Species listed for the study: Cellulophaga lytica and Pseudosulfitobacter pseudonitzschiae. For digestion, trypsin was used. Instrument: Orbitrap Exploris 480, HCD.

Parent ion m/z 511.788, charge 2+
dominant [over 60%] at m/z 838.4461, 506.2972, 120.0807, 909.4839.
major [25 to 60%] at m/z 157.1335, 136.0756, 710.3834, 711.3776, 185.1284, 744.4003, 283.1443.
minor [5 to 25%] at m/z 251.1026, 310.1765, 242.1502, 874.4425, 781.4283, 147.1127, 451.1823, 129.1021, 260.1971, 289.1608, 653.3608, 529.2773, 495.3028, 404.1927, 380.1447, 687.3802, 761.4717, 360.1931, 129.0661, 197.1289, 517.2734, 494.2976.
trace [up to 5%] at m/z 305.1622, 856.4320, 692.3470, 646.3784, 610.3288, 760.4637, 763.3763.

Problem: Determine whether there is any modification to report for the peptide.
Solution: No.

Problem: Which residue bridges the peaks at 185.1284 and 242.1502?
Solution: The step is 57.0218; glycine (G) has residue mass 57.0215 and matches it.

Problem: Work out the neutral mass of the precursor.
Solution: 1021.561 Da, which is the difference m/z − 1.00728 multiplied by 2.

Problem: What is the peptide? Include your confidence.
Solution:
- IAGAGFPVYK (99%)

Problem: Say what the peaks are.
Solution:
147.1127 y1
310.1765 y2
506.2972 y4
653.3608 y5
710.3834 y6
781.4283 y7
838.4461 y8
909.4839 y9
185.1284 b2
242.1502 b3
517.2734 b6
129.1021 y1-H2O
157.1335 a2
129.0661 int(AG)
197.1289 int(PV)
360.1931 int(PVY)
120.0807 F immonium
136.0756 Y immonium